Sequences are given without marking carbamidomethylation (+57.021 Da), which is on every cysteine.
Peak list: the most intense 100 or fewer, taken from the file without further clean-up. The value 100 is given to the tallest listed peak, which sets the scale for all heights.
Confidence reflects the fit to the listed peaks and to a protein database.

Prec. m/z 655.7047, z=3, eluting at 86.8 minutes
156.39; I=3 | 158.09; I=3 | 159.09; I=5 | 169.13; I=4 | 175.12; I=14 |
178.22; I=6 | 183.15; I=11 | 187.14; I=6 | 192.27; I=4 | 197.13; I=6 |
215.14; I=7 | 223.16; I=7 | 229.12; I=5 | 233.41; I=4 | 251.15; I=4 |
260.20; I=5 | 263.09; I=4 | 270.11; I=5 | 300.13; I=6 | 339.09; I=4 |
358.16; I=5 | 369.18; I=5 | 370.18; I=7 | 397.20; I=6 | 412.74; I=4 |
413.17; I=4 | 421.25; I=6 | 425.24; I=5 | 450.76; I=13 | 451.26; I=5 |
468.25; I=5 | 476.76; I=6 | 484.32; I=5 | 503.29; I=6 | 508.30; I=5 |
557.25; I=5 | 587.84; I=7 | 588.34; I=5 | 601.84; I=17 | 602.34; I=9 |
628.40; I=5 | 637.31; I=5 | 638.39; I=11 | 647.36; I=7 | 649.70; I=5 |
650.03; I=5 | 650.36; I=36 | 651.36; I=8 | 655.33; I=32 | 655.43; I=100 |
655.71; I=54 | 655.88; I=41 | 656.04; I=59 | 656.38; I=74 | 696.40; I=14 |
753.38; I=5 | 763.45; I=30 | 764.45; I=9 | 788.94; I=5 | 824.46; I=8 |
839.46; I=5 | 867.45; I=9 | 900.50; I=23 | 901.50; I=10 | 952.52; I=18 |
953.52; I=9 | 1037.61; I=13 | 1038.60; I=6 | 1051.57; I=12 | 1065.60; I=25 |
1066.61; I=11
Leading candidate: LTLRPDQQLHIFNTLR
Confidence: 99%
Modifications: none | Precursor mass error: -1.7 ppm | Intensity explained: 51% | From protein: Phosphatidate cytidylyltransferase 2 (CDS2, O95674) | Residues: 414-429 | Organism: Homo sapiens | Termini: one end was not made by the enzyme | Stretches of unproven order: L1-T2, L3-R4, P5-D6
Ions assigned: 656.04: p^3+ isotope, 655.71: p^3+, 650.36: y5, 763.45: y6, 1065.60: b9, 900.50: y7, 952.52: b8, 601.84: b10^2+, 175.12: y1, 696.40: b6, 1037.61: a9, 450.76: y7^2+, 1066.61: b9 isotope, 901.50: y7 isotope, 764.45: y6 isotope, 953.52: b8 isotope, 602.34: b10^2+ isotope, 824.46: b7, 651.36: y5 isotope, 215.14: b2, 223.16: int. LH-CO, 476.76: b8^2+, 197.13: b2-H2O, 503.29: y4, 187.14: a2, 451.26: y7^2+ isotope, 839.46: b14^2+, 649.70: p-H2O^3+, 484.32: b4, 650.03: p-H2O^3+ isotope, 788.94: b13^2+, 468.25: b8-NH3^2+, 251.15: int. LH, 158.09: y1-NH3

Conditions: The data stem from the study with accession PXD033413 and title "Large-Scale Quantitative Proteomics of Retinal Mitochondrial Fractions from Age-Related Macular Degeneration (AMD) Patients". The material is from Homo sapiens. Sample details: material: retinal pigment epithelium, organelle-enriched fraction; clinical group: no AMD (Minnesota Grading System stage 1). The sample was digested using trypsin. Instrument for these spectra: Orbitrap Fusion Lumos.